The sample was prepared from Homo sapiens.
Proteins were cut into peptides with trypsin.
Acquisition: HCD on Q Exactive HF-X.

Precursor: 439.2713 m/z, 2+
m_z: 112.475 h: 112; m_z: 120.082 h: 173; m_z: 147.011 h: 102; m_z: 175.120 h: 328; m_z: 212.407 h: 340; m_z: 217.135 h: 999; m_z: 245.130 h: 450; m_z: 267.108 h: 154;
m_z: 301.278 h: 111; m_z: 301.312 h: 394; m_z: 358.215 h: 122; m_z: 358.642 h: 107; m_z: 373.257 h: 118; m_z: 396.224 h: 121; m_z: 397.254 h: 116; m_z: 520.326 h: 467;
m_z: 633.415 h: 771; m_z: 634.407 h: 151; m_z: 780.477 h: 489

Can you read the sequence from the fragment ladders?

Converting the precursor at m/z 439.2713 (2+) to neutral mass gives 876.528 Da.

y ions in order from the C-terminus, measured from water plus a proton (19.018):
y1 175.120: +156.102 = R
y3 373.257: +198.137 = tentatively V + V
y4 520.326: +147.069 = F
y5 633.415: +113.089 = L/I
y6 780.477: +147.062 = F
From the final y ion to the whole peptide (MH+): 97.06 = P

Beginning at a proton (1.007), read the b ions from the N-terminus:
b2 245.130: +244.123 = perhaps F + P, or L/I + M (order unknown)
b3 358.215: +113.085 = L/I

These steps get as far as PFLF[gap 198.137]R, leaving the gaps open. Read L as L or I.

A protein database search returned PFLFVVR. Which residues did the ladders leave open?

- VV: calculated 198.137, observed 198.137
Calculated mass 876.522 Da; observed 876.528 Da.

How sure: 99%
Marked peaks:
175.120	y1+
373.257	y3+
520.326	y4+
633.415	y5+
780.477	y6+
245.130	b2+
358.215	b3+
217.135	a2+
120.082	imm. F